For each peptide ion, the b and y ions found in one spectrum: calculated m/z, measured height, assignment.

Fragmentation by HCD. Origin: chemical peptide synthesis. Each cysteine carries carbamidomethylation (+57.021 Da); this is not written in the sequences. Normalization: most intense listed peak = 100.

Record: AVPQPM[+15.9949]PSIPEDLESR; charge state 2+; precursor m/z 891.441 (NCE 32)
171.113(2) (b(2)),
175.119(3) (y(1)),
262.151(10) (y(2)),
268.166(2) (b(3)),
391.194(1) (y(3)),
396.224(2) (b(4)),
504.278(14) (y(4)),
571.788(10) (y(10)++),
619.305(3) (y(5)),
640.312(1) (b(6)),
645.306(5) (y(11)++),
693.832(88) (y(12)++),
748.347(1) (y(6)),
757.861(2) (y(13)++),
806.388(25) (y(14)++),
845.400(56) (y(7)),
855.922(1) (y(15)++),
958.484(5) (y(8)),
1045.516(4) (y(9)),
1142.569(100) (y(10)),
1289.604(3) (y(11)),
1386.657(39) (y(12)),
1611.768(2) (y(14))

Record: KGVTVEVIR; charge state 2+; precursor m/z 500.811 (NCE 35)
175.119(14) (y(1)),
186.124(6) (b(2)),
285.192(10) (b(3)),
288.203(3) (y(2)),
357.213(1) (b(7)++),
386.240(2) (b(4)),
387.271(10) (y(3)),
485.308(2) (b(5)),
516.314(17) (y(4)),
614.351(2) (b(6)),
615.382(20) (y(5)),
713.419(3) (b(7)),
716.430(59) (y(6)),
815.499(23) (y(7)),
826.503(2) (b(8)),
872.520(100) (y(8))

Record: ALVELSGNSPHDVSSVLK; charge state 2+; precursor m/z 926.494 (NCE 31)
147.113(26) (y(1)),
185.128(100) (b(2)),
260.197(33) (y(2)),
284.197(65) (b(3)),
359.265(7) (y(3)),
413.239(73) (b(4)),
446.297(11) (y(4)),
491.272(6) (y(9)++),
526.324(14) (b(5)),
533.329(34) (y(5)),
534.788(2) (y(10)++),
613.356(6) (b(6)),
620.320(7) (y(12)++),
632.398(25) (y(6)),
663.836(21) (y(13)++),
670.377(3) (b(7)),
720.378(25) (y(14)++),
747.425(22) (y(7)),
784.420(2) (b(8)),
784.899(20) (y(15)++),
834.434(21) (y(16)++),
853.441(4) (b(17)++),
871.452(9) (b(9)),
884.484(18) (y(8)),
981.536(79) (y(9)),
1068.568(30) (y(10)),
1182.611(16) (y(11)),
1220.591(12) (b(12)),
1239.633(62) (y(12)),
1319.659(9) (b(13)),
1326.665(94) (y(13)),
1406.691(4) (b(14)),
1439.749(33) (y(14)),
1493.723(2) (b(15)),
1568.792(21) (y(15)),
1592.792(5) (b(16)),
1667.860(7) (y(16)),
1705.875(4) (b(17))

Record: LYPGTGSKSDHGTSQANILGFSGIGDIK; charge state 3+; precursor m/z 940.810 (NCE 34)
147.113(29) (y(1)),
260.197(52) (y(2)),
277.155(15) (b(2)),
375.224(9) (y(3)),
432.245(42) (y(4)),
545.329(14) (y(5)),
602.351(25) (y(6)),
689.383(36) (y(7)),
836.451(20) (y(8)),
851.395(9) (b(17)++),
893.473(100) (y(9)),
907.937(6) (b(18)++),
1006.557(68) (y(10)),
1119.641(16) (y(11)),
1143.543(14) (b(11)),
1145.077(6) (y(23)++),
1224.112(4) (y(25)++),
1233.684(13) (y(12)),
1272.638(16) (y(26)++),
1304.721(13) (y(13))

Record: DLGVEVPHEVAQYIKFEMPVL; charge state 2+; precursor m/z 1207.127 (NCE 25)
286.140(10) (b(3)),
328.223(44) (y(3)),
385.208(17) (b(4)),
459.264(16) (y(4)),
514.251(24) (b(5)),
613.319(24) (b(6)),
863.470(15) (y(7)),
900.971(36) (y(15)++),
950.505(19) (y(16)++),
976.473(15) (b(9)),
977.999(42) (b(17)++),
1043.519(100) (b(18)++),
1075.542(43) (b(10)),
1092.046(22) (b(19)++),
1093.072(15) (y(19)++),
1141.580(88) (b(20)++),
1149.614(28) (y(20)++)

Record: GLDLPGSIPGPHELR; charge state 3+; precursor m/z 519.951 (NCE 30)
171.113(20) (b(2)),
175.119(2) (y(1)),
286.140(57) (b(3)),
288.203(5) (y(2)),
326.182(2) (y(5)++),
354.693(1) (y(6)++),
399.224(4) (b(4)),
403.219(24) (y(7)++),
417.246(2) (y(3)),
459.761(3) (y(8)++),
496.277(1) (b(5)),
503.277(1) (y(9)++),
531.788(5) (y(10)++),
571.304(4) (b(12)++),
580.315(50) (y(11)++),
636.857(3) (y(12)++),
651.357(3) (y(5)),
708.379(5) (y(6)),
805.432(100) (y(7)),
918.516(2) (y(8)),
1005.548(3) (y(9)),
1062.569(4) (y(10)),
1159.622(2) (y(11))

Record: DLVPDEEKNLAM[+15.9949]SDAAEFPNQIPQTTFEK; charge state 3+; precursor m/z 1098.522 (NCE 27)
147.113(2) (y(1)),
229.118(37) (b(2)),
276.155(4) (y(2)),
328.187(13) (b(3)),
423.224(5) (y(3)),
425.239(3) (b(4)),
425.719(2) (y(7)++),
524.271(6) (y(4)),
625.319(6) (y(5)),
651.838(22) (y(11)++),
669.309(2) (b(6)),
686.327(4) (b(12)++),
725.372(18) (y(12)++),
753.378(1) (y(6)),
787.356(4) (b(14)++),
822.875(4) (b(15)++),
850.430(100) (y(7)),
858.393(5) (b(16)++),
922.915(3) (b(17)++),
963.515(14) (y(8)),
996.449(3) (b(18)++),
1040.490(2) (b(9)),
1091.573(4) (y(9)),
1205.616(5) (y(10)),
1222.568(3) (b(22)++),
1224.611(3) (b(11)),
1302.669(47) (y(11)),
1449.737(8) (y(12)),
1578.780(3) (y(13)),
1844.822(2) (b(17)),
1991.890(2) (b(18))

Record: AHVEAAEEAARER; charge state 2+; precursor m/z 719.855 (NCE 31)
175.119(32) (y(1)),
209.103(100) (b(2)),
308.172(50) (b(3)),
437.214(29) (b(4)),
615.807(24) (y(11)++),
684.337(26) (y(12)++),
731.379(9) (y(6)),
837.374(8) (b(8)),
1002.496(14) (y(9)),
1131.539(22) (y(10)),
1230.607(19) (y(11)),
1264.592(32) (b(12))